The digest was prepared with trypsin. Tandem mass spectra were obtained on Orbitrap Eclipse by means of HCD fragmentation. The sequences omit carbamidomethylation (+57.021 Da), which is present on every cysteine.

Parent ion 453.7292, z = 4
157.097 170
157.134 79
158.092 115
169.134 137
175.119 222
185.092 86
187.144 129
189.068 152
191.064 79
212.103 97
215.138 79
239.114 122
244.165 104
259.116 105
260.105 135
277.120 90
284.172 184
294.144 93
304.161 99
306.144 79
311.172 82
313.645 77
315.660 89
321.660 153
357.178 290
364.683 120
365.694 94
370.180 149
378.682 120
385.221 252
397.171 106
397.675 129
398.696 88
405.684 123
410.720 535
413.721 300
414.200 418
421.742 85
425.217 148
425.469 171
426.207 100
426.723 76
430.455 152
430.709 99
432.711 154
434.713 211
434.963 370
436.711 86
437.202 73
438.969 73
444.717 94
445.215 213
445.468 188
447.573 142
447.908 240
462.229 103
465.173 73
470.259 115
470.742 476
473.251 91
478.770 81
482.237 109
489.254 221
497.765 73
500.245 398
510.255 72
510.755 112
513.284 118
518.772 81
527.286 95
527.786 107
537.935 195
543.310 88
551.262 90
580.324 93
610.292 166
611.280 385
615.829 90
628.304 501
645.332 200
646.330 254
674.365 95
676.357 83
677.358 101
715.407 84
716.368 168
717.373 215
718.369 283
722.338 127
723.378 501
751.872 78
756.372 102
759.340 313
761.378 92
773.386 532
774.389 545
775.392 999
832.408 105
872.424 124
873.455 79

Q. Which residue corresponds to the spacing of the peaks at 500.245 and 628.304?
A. Here the gap is 128.059, a match for glutamine (Q) with its residue mass of 128.059.

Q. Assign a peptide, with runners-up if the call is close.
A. NPVHNGHALLMQDTHK
Certainty: 99%
Competing matches: -

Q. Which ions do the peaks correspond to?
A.
ion	m/z
y5	628.304
b9(2+)	470.742
b8(2+)	414.200
y4	500.245
y5-17	611.280
y6	759.340
y3	385.221
y2	284.172
y15(4+) 13C	425.469
y5-18	610.292
y15(4+)	425.217
y7	872.424
b8-17(2+)	405.684
b7(2+)	378.682
y4-18	482.237
b10(2+) 13C	527.786
b9-17(2+)	462.229
b2	212.103
b10(2+)	527.286
b3-17	294.144
b3	311.172
b10-17(2+)	518.772
y5-17(2+)	306.144
b14(3+)	510.255